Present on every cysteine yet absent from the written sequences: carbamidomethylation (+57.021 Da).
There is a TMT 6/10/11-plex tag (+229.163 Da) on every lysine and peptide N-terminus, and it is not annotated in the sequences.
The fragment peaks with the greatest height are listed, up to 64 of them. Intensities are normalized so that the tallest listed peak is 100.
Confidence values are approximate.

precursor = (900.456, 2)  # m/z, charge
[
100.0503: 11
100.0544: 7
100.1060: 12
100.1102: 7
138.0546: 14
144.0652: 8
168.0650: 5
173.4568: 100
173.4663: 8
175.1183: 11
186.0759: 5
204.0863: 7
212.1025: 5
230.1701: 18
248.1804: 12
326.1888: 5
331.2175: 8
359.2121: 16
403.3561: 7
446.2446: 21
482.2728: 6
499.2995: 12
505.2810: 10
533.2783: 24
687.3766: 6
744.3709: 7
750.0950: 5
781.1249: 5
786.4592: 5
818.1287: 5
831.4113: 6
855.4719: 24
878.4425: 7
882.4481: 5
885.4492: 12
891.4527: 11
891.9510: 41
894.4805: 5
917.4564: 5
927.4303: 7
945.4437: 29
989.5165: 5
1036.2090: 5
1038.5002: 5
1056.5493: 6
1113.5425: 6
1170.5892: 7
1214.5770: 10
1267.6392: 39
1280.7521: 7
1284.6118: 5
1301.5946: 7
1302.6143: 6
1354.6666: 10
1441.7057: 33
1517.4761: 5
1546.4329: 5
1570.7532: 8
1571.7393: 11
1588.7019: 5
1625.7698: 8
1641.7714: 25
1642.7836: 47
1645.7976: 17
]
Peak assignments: parent-NH3(2+) = 891.9510, y13 = 1267.6392, y15 = 1441.7057, b7 = 945.4437, y9 = 855.4719, b3 = 533.2783, b2 = 446.2446, cleaved tag = 230.1701, b1 = 359.2121, y5 = 499.2995, parent-H2O(2+) = 891.4527, y1 = 175.1183, b10 = 1214.5770, y14 = 1354.6666, a3 = 505.2810, a1 = 331.2175, b15 = 1625.7698, b5 = 744.3709, y12 = 1170.5892, b11 = 1301.5946, b7-H2O = 927.4303, b6 = 831.4113, b9 = 1113.5425, y5-NH3 = 482.2728, y11 = 1056.5493, y7 = 687.3766, a7 = 917.4564, int(PN) = 212.1025, b11-NH3 = 1284.6118
Peptide call: ESSPNSNPATSPGGIR [near certain]
Modified residues: only the fixed ones
Calculated monoisotopic mass: 1798.9012 Da
Intensity explained: 50%
Bonds covered: 11 of 15
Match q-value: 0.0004
Protein match: 5'-AMP-activated protein kinase subunit gamma-2 (PRKAG2, Q9UGJ0)
Location: 133-148
Protein's organism: Homo sapiens
Observed mass: 1798.897 Da
Residues whose order the peaks leave open: P8-A9, P12-I15

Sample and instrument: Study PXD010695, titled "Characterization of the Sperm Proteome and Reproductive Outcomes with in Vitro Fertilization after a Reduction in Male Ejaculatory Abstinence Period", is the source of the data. Sample origin: Homo sapiens. Experimental condition: material: sperm from semen; clinical group: normal. Proteolysis was carried out with trypsin. Data were collected with HCD fragmentation on Orbitrap Fusion.